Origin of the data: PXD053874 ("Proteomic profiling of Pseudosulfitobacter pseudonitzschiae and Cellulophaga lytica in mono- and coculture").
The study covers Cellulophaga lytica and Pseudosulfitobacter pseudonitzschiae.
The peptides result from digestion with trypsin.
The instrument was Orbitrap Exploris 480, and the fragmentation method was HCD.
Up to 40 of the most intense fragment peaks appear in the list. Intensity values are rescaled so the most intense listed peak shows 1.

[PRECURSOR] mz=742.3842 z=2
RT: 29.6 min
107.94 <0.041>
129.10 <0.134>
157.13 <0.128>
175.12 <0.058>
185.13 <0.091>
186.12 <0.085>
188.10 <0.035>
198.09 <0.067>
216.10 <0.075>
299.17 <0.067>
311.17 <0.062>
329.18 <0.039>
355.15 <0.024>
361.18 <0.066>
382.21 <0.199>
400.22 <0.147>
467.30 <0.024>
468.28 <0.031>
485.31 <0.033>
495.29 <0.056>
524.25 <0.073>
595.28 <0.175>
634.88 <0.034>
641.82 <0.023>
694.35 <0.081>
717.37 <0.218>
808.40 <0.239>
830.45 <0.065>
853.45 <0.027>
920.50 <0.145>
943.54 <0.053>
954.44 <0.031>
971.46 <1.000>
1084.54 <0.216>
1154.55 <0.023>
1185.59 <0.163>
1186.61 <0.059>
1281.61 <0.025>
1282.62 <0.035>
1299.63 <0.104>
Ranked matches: {"ALNTIYNVAYGER": "99%"}
Molecular formula: C66H102N18O21
Calculated mass: 1482.7467 Da
Mass error: +4.8 ppm
Explained intensity: 76%
Bond coverage: 10 of 12
Source protein: UDP-glucose 4-epimerase (Celly_2640, F0R9W2)
Position in protein: 246-258
Organism: Cellulophaga lytica
Precursor neutral mass: 1482.754 Da
Fragment matches:
157.13 a2
175.12 y1
185.13 b2
188.10 internal NT-CO
198.09 internal NT-H2O
216.10 internal NT
299.17 b3
311.17 internal LNT-H2O
329.18 internal LNT
361.18 y3
382.21 b4-H2O
400.22 b4
495.29 b5-H2O
524.25 y4
595.28 y5
694.35 y6
808.40 y7
954.44 y8-NH3
971.46 y8
1084.54 y9
1185.59 y10
1281.61 y11-H2O
1282.62 y11-NH3
1299.63 y11
Likely also present: AEGKPEQIWDKILPGKMER, charge 3, m/z 742.40; its peaks: y6 717.37, y7 830.45, b8 853.45, y8 943.54, b10 1154.55